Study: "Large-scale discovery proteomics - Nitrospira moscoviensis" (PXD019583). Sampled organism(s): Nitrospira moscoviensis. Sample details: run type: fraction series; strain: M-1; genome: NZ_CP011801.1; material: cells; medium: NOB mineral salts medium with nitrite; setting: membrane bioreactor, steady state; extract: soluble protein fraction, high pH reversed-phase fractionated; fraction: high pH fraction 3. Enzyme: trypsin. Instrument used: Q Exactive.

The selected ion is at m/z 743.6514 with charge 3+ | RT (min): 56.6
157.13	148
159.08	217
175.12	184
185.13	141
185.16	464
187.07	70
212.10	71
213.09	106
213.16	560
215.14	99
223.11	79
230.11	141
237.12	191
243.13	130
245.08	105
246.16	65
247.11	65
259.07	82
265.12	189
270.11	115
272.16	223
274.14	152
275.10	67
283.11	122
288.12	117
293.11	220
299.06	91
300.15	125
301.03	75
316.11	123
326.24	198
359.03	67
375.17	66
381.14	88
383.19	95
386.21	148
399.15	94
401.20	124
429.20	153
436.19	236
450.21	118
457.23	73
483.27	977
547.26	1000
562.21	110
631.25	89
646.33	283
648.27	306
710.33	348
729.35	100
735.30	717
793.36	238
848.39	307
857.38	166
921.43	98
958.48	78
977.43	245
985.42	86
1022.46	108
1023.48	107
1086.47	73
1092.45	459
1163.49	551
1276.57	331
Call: SAIEGETYEYTQM[Oxidation]YPGM[Oxidation]AR
Confidence: 99%
PTMs: oxidation on M13 and oxidation on M17 | Chemical formula: C95H141N23O35S2 | Calculated mass: 2227.9402 Da | Precursor mass error: -3.5 ppm | Cleavages seen: 11 of 18 | From protein: Rubrerythrin (rbr, A0A0K2GF07) | Residues: 86-104 | Taxon: Nitrospira moscoviensis | Neutral mass: 2227.932 Da | Residues the ladder does not order: S1-A2, G5-Y10, G16-M17
Fragment assignments:
157.13	148 (unknown)
159.08	217 (b2+)
175.12	184 (y1+)
185.13	141 (unknown)
185.16	464 (unknown)
187.07	70 (unknown)
212.10	71 (unknown)
213.09	106 (unknown)
213.16	560 (unknown)
215.14	99 (unknown)
223.11	79 (unknown)
230.11	141 (unknown)
237.12	191 (unknown)
243.13	130 (unknown)
245.08	105 (unknown)
246.16	65 (y2+)
247.11	65 (unknown)
259.07	82 (unknown)
265.12	189 (unknown)
270.11	115 (int GET-H2O)
272.16	223 (b3+)
274.14	152 (y5++)
275.10	67 (unknown)
283.11	122 (unknown)
288.12	117 (int GET)
293.11	220 (unknown)
299.06	91 (unknown)
300.15	125 (int IEG)
301.03	75 (unknown)
316.11	123 (int EGE)
326.24	198 (unknown)
359.03	67 (unknown)
375.17	66 (unknown)
381.14	88 (unknown)
383.19	95 (b4-H2O+)
386.21	148 (y4-CH4SO+)
399.15	94 (unknown)
401.20	124 (b4+)
429.20	153 (int IEGE)
436.19	236 (unknown)
450.21	118 (y4+)
457.23	73 (unknown)
483.27	977 (y5-CH4SO+)
547.26	1000 (y5+)
562.21	110 (unknown)
631.25	89 (unknown)
646.33	283 (y6-CH4SO+)
648.27	306 (unknown)
710.33	348 (y6+)
729.35	100 (unknown)
735.30	717 (unknown)
793.36	238 (y7-CH4SO+)
848.39	307 (unknown)
857.38	166 (y7+)
921.43	98 (y8-CH4SO+)
958.48	78 (unknown)
977.43	245 (unknown)
985.42	86 (y8+)
1022.46	108 (unknown)
1023.48	107 (unknown)
1086.47	73 (y9+)
1092.45	459 (unknown)
1163.49	551 (unknown)
1276.57	331 (unknown)